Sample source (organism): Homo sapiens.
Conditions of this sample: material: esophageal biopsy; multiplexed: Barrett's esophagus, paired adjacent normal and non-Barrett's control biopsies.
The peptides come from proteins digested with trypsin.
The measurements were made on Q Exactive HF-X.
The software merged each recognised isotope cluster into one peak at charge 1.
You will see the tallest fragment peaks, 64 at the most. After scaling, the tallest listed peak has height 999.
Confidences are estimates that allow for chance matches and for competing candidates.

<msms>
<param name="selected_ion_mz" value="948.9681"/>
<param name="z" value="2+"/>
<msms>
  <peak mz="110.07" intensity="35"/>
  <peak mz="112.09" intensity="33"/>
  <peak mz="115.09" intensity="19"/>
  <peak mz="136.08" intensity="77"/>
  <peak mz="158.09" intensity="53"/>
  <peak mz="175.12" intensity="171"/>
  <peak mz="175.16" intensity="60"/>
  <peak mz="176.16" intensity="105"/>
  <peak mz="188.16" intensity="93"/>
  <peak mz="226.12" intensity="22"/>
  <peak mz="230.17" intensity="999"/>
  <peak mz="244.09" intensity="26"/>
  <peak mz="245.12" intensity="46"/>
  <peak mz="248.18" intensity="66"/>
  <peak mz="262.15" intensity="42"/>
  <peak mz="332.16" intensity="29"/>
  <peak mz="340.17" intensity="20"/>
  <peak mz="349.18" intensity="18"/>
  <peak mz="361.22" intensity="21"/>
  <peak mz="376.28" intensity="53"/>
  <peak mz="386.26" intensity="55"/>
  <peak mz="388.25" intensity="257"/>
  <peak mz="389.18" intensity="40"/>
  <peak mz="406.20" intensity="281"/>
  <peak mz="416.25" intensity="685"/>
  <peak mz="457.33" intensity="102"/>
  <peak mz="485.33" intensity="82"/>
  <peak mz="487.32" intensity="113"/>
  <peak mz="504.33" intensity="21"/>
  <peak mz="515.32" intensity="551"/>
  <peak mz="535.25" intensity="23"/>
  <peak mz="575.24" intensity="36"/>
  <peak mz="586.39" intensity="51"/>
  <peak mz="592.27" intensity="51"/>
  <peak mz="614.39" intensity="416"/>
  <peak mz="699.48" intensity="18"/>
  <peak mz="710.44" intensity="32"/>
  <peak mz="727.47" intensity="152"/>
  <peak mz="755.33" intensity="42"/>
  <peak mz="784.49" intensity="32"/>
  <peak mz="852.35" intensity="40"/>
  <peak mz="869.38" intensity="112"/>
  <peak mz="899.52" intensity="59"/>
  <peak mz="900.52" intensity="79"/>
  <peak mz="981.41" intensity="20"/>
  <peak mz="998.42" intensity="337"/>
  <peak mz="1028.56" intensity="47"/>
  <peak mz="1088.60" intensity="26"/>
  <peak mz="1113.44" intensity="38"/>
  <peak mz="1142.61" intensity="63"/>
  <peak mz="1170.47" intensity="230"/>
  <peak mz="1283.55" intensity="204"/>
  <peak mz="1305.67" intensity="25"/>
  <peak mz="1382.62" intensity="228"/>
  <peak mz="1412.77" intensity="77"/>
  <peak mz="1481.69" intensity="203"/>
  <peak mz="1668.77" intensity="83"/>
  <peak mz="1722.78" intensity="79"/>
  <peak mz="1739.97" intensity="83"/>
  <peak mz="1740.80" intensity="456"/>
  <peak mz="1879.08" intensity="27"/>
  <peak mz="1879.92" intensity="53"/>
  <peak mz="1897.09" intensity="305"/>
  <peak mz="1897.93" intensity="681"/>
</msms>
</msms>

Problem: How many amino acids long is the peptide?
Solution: Residues: 15.

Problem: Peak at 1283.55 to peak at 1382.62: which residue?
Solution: The spacing comes out at 99.07. That corresponds to valine (V), residue mass 99.07.

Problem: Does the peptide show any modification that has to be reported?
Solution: Yes. Mods: a TMT 6/10/11-plex tag on the N-terminus.

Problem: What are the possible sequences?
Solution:
1) (+229.16)-WVVIGDENYGEGSSR - firm, 99%

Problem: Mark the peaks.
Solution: 175.12 y1 | 262.15 y2 | 349.18 y3 | 406.20 y4 | 535.25 y5 | 592.27 y6 | 755.33 y7 | 869.38 y8 | 998.42 y9 | 1113.44 y10 | 1170.47 y11 | 1283.55 y12 | 1382.62 y13 | 1481.69 y14 | 416.25 b1 | 515.32 b2 | 614.39 b3 | 727.47 b4 | 784.49 b5 | 899.52 b6 | 1028.56 b7 | 1142.61 b8 | 1305.67 b9 | 158.09 y1-NH3 | 245.12 y2-NH3 | 332.16 y3-NH3 | 389.18 y4-NH3 | 575.24 y6-NH3 | 852.35 y8-NH3 | 388.25 a1 | 487.32 a2 | 586.39 a3 | 699.48 a4 | 244.09 int(EN) | 112.09 imm(R-NH3) | 136.08 imm(Y) | 230.17 tag ion

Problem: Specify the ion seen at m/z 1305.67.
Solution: m/z 1305.67 is b9: the first 9 residues (WVVIGDENY), charge 1+.